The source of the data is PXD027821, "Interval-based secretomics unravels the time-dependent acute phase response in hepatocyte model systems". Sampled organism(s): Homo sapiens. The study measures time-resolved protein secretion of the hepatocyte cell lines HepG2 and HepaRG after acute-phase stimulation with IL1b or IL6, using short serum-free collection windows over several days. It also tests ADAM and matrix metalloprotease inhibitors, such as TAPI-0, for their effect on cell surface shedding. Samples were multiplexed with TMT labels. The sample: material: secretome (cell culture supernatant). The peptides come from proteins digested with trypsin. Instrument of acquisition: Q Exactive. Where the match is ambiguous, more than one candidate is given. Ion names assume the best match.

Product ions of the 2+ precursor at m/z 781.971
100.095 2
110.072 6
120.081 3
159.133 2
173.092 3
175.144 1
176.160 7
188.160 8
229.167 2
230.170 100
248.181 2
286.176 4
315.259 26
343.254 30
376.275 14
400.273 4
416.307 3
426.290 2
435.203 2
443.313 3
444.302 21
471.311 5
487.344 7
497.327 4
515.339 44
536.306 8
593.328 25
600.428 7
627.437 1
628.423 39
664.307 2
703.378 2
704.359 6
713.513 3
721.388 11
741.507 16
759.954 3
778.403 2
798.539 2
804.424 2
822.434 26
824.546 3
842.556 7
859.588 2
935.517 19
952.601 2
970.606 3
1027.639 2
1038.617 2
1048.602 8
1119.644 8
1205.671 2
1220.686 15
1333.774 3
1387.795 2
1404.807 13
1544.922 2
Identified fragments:
376.275  y_1
536.306  y_2
593.328  y_3
721.388  y_4
822.434  y_5
935.517  y_6
1048.602  y_7
1119.644  y_8
1220.686  y_9
343.254  b_1
444.302  b_2
515.339  b_3
628.423  b_4
741.507  b_5
842.556  b_6
970.606  b_7
1027.639  b_8
703.378  y_4-H2O
704.359  y_4-NH3
804.424  y_5-H2O
426.290  b_2-H2O
497.327  b_3-H2O
824.546  b_6-H2O
952.601  b_7-H2O
315.259  a_1
416.307  a_2
487.344  a_3
600.428  a_4
713.513  a_5
173.092  int TA
286.176  int TAI
230.170  intact tag
Proposed sequence: [TMT6plex]-ITAIITQGC[Carbamidomethyl]K[TMT6plex] [99%]
Mods: a TMT 6/10/11-plex tag on the N-terminus, carbamidomethylation on C9 and a TMT 6/10/11-plex tag on K10
Theoretical neutral mass: 1561.9267 Da
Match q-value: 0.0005
From protein: Coagulation factor V (F5, P12259)
Protein's organism: Homo sapiens
Observed mass: 1561.927 Da
Residues whose order the peaks leave open: none